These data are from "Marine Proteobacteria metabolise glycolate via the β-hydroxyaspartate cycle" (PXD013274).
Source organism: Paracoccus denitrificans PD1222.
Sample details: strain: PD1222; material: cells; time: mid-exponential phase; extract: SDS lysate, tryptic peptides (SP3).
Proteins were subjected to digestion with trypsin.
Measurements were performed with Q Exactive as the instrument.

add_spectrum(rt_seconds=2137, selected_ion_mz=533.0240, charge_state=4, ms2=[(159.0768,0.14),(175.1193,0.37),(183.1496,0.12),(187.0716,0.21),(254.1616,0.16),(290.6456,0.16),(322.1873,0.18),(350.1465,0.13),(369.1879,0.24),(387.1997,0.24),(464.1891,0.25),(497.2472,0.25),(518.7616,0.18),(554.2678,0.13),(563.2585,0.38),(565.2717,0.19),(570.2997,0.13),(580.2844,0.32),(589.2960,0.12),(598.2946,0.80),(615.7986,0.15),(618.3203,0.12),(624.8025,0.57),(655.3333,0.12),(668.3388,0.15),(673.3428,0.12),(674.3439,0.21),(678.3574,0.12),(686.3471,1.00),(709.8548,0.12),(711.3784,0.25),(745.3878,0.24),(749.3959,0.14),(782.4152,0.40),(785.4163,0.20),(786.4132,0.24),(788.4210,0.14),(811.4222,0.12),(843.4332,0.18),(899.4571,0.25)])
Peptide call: RPDQTIAVPDHNVPTTPDR (prob. 0.99)
PTMs: none
Elemental formula: C90H145N29O31
Mass error: +0.4 ppm
Explained intensity: 71%
Observed mass: 2128.067 Da
Residues the ladder does not order: R1-P2, P9-D10, P17-D18
Assigned peaks: 175.1193 y1, 387.1997 y3, 589.2960 y5, 686.3471 y6, 785.4163 y7, 899.4571 y8, 518.7616 y9^2, 624.8025 y11^2, 709.8548 y13^2, 254.1616 b2, 369.1879 b3, 497.2472 b4, 598.2946 b5, 711.3784 b6, 782.4152 b7, 668.3388 y6-18, 615.7986 y11-18^2, 580.2844 b5-18, 290.6456 b5-18^2, 570.2997 a5, 350.1465 internal PDH, 464.1891 internal PDHN, 563.2585 internal PDHNV